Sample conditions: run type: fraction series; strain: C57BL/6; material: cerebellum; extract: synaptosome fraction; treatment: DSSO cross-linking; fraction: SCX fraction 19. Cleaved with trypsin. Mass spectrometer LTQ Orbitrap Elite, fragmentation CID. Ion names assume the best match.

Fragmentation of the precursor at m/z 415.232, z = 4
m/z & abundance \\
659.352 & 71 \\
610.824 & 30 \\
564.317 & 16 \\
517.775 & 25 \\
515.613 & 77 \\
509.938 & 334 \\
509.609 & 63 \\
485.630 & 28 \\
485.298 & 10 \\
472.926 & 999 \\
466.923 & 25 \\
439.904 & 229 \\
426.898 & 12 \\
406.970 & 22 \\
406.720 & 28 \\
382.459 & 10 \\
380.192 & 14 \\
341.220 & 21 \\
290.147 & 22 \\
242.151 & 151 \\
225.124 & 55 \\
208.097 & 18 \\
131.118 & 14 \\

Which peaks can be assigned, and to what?
m/z 290.147: y2 +DR
m/z 380.192: y6 2+
m/z 517.775: y8 2+ +FK
m/z 610.824: y10 2+ +SV
m/z 659.352: y11 2+ +P
m/z 439.904: y11 3+
m/z 472.926: y12 3+ +V
m/z 515.613: y13 3+ +Q
m/z 242.151: b2 +LQ
m/z 341.220: b3 +V
m/z 225.124: b2-NH3

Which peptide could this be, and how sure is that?
LQVPSVFKPTRDDR
Certainty: 0.99

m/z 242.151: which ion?
The signal at m/z 242.151 is annotated b2: the first 2 residues (LQ), charge 1+.